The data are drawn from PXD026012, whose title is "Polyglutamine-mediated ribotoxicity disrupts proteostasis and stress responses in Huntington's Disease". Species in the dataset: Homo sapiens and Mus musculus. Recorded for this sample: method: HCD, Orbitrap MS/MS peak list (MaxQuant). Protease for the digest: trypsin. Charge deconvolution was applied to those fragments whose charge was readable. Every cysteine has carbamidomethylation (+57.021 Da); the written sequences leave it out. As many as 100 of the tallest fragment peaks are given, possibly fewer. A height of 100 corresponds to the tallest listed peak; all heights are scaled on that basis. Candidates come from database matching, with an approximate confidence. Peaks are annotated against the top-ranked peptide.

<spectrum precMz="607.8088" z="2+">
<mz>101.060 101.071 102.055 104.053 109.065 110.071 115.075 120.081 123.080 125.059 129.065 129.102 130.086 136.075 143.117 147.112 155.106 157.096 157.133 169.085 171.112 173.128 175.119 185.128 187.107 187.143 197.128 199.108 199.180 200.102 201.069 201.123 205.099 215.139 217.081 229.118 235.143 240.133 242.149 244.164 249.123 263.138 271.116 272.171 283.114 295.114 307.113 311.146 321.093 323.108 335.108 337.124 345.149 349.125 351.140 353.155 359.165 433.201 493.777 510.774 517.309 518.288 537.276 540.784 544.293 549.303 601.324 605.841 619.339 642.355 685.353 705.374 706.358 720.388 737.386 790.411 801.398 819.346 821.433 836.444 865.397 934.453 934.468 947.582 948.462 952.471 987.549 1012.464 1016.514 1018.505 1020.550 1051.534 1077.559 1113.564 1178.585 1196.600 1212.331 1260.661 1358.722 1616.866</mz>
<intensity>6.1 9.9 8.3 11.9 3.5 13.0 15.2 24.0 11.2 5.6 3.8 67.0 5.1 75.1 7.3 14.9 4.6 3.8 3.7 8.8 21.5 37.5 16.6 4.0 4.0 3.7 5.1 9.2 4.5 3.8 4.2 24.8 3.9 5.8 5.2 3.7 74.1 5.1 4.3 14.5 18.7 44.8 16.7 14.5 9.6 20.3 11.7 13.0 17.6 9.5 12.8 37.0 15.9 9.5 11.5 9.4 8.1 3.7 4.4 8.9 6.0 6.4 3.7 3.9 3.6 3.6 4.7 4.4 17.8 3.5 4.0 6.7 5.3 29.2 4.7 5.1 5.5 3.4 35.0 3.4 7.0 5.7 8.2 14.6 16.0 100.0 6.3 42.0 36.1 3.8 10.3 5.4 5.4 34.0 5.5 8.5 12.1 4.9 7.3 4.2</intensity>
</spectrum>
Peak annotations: 175.12 is y1 +R, 518.29 is y4 +TLE, 619.34 is y5 +T, 720.39 is y6 +T, 821.43 is y7 +T, 952.47 is y8 +M, 1051.53 is y9 +V, 263.14 is b2 +YV, 601.32 is y5-H2O, 934.47 is y8-H2O, 235.14 is a2, 102.06 is immonium E, 104.05 is immonium M, 136.08 is immonium Y
Top hit: YVMTTTTLER
Confidence: 0.99
Monoisotopic mass: 1213.6013 Da | Error: +1.5 ppm | Intensity explained: 32% | Precursor neutral mass: 1213.603 Da